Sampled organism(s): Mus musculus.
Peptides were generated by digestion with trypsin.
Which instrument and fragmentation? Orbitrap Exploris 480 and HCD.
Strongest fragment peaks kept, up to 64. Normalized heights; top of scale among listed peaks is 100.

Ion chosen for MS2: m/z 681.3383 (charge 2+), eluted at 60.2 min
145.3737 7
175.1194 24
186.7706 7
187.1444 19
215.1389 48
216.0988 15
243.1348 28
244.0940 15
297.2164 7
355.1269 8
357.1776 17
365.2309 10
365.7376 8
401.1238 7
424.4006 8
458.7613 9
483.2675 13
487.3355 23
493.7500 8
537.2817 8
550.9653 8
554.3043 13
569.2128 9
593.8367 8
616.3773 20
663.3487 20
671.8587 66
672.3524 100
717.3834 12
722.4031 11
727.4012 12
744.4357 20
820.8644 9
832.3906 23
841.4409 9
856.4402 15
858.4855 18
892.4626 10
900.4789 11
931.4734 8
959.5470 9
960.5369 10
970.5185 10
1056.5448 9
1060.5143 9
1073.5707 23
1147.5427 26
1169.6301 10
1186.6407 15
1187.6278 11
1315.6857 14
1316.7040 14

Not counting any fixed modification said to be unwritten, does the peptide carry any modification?
No, none.

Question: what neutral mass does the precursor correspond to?
From (m/z − 1.00728) × 2 we get 1360.662 Da.

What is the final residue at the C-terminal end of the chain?
Residue: arginine (R).

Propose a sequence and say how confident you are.
TLSEVDYAPGPGR
ID confidence: firm, 99%

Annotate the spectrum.
215.1389 = b2 | 1147.5427 = y11 | 175.1194 = y1 | 832.3906 = y8 | 187.1444 = a2 | 554.3043 = y6 | 483.2675 = y5 | 1060.5143 = y10 | 537.2817 = y6-NH3 | 931.4734 = y9
Likely co-fragmented peptide: IENELKEINTNQEALKR/3 at m/z 681.37, with 243.1348 = b2 | 357.1776 = b3 | 487.3355 = y4 | 616.3773 = y5 | 727.4012 = b6 | 744.4357 = y6 | 856.4402 = b7 | 858.4855 = y7 | 1073.5707 = y9